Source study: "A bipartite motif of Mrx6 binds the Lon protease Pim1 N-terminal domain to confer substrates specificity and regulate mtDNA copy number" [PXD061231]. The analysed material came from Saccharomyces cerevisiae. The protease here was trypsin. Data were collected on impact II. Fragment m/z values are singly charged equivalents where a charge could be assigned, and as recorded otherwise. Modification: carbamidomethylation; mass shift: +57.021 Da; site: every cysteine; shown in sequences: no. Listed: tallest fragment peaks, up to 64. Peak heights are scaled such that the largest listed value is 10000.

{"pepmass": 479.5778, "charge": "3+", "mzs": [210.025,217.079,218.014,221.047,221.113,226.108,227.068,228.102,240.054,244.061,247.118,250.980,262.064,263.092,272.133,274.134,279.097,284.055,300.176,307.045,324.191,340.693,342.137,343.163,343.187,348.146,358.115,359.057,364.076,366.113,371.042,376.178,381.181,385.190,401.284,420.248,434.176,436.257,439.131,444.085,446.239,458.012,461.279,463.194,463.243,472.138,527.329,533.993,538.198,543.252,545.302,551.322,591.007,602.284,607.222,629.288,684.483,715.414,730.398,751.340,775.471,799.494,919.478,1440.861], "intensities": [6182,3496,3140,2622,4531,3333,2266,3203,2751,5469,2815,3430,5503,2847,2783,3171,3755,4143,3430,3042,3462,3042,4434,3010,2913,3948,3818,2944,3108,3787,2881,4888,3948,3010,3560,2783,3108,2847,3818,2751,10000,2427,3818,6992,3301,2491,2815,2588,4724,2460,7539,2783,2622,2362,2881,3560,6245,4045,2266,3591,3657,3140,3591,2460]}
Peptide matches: {"CDYVALGLVEAAR": "90%"}
Theoretical neutral mass: 1435.7129 Da
Intensity explained: 13%
Bonds covered: 5 of 12
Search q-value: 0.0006
From protein: Succinate--CoA ligase [ADP-forming] subunit beta, mitochondrial (LSC2, P53312)
Protein positions: 365-377
Precursor neutral mass: 1435.712 Da
Residues the ladder does not order: C1-Y3, A5-L6, G7-L8, E10-R13
Peak identities:
446.239 → y4+
545.302 → y5+
538.198 → b4+
715.414 → y7+
439.131 → b3+